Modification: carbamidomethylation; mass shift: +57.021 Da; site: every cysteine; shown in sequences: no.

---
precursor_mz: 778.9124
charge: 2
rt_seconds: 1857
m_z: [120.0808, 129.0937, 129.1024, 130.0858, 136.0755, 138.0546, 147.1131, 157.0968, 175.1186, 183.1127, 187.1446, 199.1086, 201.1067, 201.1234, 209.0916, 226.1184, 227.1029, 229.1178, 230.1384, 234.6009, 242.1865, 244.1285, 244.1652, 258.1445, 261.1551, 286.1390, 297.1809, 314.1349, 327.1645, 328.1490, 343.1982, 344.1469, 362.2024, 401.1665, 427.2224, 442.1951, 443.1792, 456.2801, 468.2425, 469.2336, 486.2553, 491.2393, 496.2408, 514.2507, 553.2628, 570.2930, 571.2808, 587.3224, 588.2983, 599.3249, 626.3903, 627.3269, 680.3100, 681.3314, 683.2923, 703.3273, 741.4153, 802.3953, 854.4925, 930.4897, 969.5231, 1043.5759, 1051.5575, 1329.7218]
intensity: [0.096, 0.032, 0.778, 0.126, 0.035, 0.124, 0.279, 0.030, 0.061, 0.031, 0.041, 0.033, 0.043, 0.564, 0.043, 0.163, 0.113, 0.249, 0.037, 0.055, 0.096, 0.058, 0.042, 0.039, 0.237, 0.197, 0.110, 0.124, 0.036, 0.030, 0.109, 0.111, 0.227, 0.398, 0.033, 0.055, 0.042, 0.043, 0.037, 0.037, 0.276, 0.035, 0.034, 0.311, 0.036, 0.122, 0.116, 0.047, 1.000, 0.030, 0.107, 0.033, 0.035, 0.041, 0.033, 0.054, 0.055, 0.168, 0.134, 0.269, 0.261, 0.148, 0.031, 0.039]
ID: DLDGLIKVDPETNK, probability 0.99
Theoretical neutral mass: 1555.8094 Da
Protein match: Sciellin (SCEL, O95171)
Position in protein: 369-382
Species: Homo sapiens
Precursor neutral mass: 1555.810 Da
Order not shown by the fragments: D1-L2
Marked peaks: 147.1131 [y1] | 261.1551 [y2] | 362.2024 [y3] | 491.2393 [y4] | 588.2983 [y5] | 703.3273 [y6] | 802.3953 [y7] | 930.4897 [y8] | 1043.5759 [y9] | 229.1178 [b2] | 344.1469 [b3] | 401.1665 [b4] | 514.2507 [b5] | 627.3269 [b6] | 854.4925 [b8] | 969.5231 [b9] | 129.1024 [y1-H2O] | 130.0858 [y1-NH3] | 244.1285 [y2-NH3] | 570.2930 [y5-H2O] | 496.2408 [b5-H2O] | 201.1234 [a2] | 486.2553 [a5] | 199.1086 [internal PE-CO] | 209.0916 [internal PE-H2O] | 227.1029 [internal PE] | 242.1865 [internal IK] | 286.1390 [internal LDG] | 328.1490 [internal PET] | 343.1982 [internal KVD] | 442.1951 [internal PETN] | 443.1792 [internal DPET] | 456.2801 [internal IKVD]

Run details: The analysed material came from Homo sapiens. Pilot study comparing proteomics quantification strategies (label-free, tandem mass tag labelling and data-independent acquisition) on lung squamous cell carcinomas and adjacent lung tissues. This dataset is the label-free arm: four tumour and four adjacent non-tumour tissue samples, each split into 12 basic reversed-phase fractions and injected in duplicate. Conditions of this sample: material: lung tissue; clinical group: adjacent non-tumor lung; method: label-free LC-MS/MS, Q Exactive, basic reversed-phase fractionation; fraction: bRPLC fraction 09. Proteolysis: trypsin. The method of fragmentation was HCD.